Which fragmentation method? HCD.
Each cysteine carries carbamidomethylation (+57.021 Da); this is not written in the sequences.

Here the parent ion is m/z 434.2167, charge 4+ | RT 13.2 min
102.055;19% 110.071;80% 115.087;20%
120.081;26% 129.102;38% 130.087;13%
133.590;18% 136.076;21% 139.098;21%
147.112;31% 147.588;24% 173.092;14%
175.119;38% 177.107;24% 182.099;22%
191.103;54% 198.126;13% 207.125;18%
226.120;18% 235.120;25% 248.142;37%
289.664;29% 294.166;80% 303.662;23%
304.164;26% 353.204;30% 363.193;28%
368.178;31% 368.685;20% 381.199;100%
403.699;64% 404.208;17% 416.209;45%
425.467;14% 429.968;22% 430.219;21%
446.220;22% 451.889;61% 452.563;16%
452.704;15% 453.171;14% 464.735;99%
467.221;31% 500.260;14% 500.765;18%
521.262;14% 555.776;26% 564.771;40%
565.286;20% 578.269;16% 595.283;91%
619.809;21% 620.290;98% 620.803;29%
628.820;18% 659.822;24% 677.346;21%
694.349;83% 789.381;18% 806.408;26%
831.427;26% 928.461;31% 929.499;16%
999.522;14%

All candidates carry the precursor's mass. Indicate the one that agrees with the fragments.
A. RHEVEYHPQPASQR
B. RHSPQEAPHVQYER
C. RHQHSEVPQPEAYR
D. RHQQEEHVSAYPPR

B, namely RHSPQEAPHVQYER. Match counts for b and y ions: 4 for A, 19 for B, 4 for C and 4 for D.

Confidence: 0.99
Assigned peaks:
381.199 → b3
464.735 → y7²⁺
620.290 → y10-NH3²⁺
595.283 → y4
694.349 → y5
294.166 → b2
110.071 → imm. H
403.699 → b7²⁺
451.889 → y11³⁺
191.103 → b3²⁺
416.209 → y6²⁺
564.771 → y9²⁺
175.119 → y1
467.221 → y3
368.178 → b6²⁺
928.461 → y7
353.204 → a3
363.193 → b3-H2O
555.776 → y9-H2O²⁺
304.164 → y2
235.120 → internal-PH
147.588 → b2²⁺
303.662 → b5²⁺
182.099 → b3-H2O²⁺
136.076 → imm. Y
619.809 → y10-H2O²⁺
102.055 → imm. E
207.125 → internal-PH-CO
789.381 → y13²⁺
226.120 → internal-PQ
500.765 → y8²⁺ iso1
500.260 → y8²⁺
198.126 → internal-PQ-CO